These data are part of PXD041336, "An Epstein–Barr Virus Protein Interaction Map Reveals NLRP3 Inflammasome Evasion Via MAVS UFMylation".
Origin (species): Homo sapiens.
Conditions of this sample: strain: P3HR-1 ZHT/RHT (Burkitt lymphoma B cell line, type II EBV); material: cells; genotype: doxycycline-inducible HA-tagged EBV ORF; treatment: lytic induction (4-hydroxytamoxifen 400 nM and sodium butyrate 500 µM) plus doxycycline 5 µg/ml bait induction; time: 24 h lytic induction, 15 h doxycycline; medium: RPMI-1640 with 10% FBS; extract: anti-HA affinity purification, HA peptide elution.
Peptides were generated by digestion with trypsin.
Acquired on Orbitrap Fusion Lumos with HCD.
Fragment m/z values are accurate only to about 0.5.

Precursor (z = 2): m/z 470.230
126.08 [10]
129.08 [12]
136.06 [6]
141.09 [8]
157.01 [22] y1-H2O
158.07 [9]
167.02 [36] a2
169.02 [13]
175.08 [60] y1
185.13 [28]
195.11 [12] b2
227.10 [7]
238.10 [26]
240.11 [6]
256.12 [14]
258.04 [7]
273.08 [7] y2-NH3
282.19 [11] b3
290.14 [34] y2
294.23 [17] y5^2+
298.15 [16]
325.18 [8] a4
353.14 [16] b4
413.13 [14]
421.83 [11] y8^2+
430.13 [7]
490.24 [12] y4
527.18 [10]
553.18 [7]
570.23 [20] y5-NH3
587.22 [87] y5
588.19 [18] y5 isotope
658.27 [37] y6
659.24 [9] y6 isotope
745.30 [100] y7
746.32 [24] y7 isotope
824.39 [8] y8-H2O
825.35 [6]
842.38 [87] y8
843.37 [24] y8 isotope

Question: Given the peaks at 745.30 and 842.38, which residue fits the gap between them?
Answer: Gap 97.08: proline (P), residue mass 97.05.

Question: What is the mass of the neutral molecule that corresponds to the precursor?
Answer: 938.445 Da, which is the difference m/z − 1.00728 multiplied by 2.

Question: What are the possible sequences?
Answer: PPSAPAEDR - 99%

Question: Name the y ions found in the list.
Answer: y1, y2, y4, y5, y6, y7 and y8.

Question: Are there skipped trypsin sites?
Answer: No missed cleavages.

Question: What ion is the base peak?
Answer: The peak at m/z 745.30 belongs to y7, i.e. the last 7 residues (SAPAEDR), charge 1+.

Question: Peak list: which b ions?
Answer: b2, b3 and b4.